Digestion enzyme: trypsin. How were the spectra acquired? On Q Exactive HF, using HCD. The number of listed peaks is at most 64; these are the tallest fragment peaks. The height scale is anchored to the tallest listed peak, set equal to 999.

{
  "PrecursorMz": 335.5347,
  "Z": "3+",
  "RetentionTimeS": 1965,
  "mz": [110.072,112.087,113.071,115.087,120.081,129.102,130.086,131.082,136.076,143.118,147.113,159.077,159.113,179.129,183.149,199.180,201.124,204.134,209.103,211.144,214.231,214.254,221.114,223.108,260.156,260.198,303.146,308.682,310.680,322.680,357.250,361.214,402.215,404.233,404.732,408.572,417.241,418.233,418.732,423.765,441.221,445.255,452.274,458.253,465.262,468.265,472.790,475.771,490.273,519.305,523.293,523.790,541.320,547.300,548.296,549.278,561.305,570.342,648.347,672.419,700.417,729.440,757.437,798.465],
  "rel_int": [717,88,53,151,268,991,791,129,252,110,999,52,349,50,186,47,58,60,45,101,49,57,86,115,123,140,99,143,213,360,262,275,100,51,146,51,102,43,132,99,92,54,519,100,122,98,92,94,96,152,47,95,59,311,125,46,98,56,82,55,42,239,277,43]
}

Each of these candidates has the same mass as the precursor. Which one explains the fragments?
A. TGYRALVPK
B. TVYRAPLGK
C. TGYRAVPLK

C, i.e. TGYRAVPLK. Per candidate, the matched b and y ions number 5 for A, 5 for B and 9 for C.

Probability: 99%
Interpreted peaks: 147.113 [y1 +K]; 260.198 [y2 +L]; 357.250 [y3 +P]; 179.129 [y3²⁺]; 423.765 [y7²⁺]; 452.274 [y8²⁺ +G]; 159.077 [b2 +TG]; 549.278 [b5 +YRA]; 648.347 [b6 +V]; 129.102 [y1-H2O]; 130.086 [y1-NH3]; 131.082 [a2]; 112.087 [immonium R-NH3]; 136.076 [immonium Y]